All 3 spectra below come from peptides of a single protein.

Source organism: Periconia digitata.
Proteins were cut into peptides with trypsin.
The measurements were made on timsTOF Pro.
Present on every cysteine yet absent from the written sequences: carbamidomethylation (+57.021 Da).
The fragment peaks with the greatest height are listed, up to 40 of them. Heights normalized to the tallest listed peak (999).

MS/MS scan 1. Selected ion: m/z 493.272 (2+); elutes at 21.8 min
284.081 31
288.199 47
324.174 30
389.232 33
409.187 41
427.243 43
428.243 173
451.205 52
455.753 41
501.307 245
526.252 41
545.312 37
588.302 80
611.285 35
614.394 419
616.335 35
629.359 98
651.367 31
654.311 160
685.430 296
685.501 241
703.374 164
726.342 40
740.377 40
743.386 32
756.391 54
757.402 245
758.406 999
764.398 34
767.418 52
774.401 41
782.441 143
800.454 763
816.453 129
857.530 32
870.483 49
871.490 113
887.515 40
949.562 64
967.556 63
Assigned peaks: y2 (288.199), y4 (501.307), y5 (614.394), y6 (685.430), y7 (800.454), y7-H2O (782.441), y8-H2O^2 (455.753), b3-NH3 (284.081)
Hits:
  GQDALNVLR: 99%

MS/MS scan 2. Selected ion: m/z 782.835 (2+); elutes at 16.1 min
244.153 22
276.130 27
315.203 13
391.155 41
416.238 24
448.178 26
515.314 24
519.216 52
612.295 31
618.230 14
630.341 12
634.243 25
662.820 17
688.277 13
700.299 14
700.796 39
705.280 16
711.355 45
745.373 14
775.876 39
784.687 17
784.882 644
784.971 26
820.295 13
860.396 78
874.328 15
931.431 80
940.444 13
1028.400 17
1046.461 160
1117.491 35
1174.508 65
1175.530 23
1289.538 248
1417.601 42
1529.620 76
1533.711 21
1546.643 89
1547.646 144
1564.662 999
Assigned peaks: y3 (315.203), y5 (515.314), y6 (630.341), y7 (745.373), y8 (860.396), y9 (931.431), y10 (1046.461), y11 (1117.491), y12 (1174.508), y13 (1289.538), y14 (1417.601), b2 (276.130), b3 (391.155), b4 (448.178), b5 (519.216), b6 (634.243), b7 (705.280), b8 (820.295), y14-H2O^2 (700.299), y14-NH3^2 (700.796), parent (1564.662)
Hits:
  FQDGADADDDVTAPK: 99%

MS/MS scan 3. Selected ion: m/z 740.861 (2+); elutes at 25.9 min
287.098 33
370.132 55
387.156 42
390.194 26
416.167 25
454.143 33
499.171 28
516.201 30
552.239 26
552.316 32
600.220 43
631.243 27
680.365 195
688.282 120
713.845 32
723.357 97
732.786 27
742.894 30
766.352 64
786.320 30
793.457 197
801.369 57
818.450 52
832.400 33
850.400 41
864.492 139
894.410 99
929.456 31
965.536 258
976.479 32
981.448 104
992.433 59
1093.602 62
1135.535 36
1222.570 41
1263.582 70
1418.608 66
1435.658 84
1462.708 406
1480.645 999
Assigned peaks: y4 (552.316), y5 (680.365), y6 (793.457), y7 (864.492), y8 (965.536), y9 (1093.602), b3 (287.098), b5 (516.201), b7 (688.282), b8 (801.369), b4-H2O (370.132), b5-NH3 (499.171), b6-NH3 (600.220)
Hits:
  DNGTQTAIQTIYR: 99%

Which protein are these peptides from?
sterol 3beta-glucosyltransferase (PDIGIT_LOCUS8038, A0A9W4UIL3).

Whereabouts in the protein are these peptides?
FQDGADADDDVTAPK (33-47), GQDALNVLR (436-444), DNGTQTAIQTIYR (1357-1369).

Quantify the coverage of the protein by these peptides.
Coverage 3% (37/1451 residues).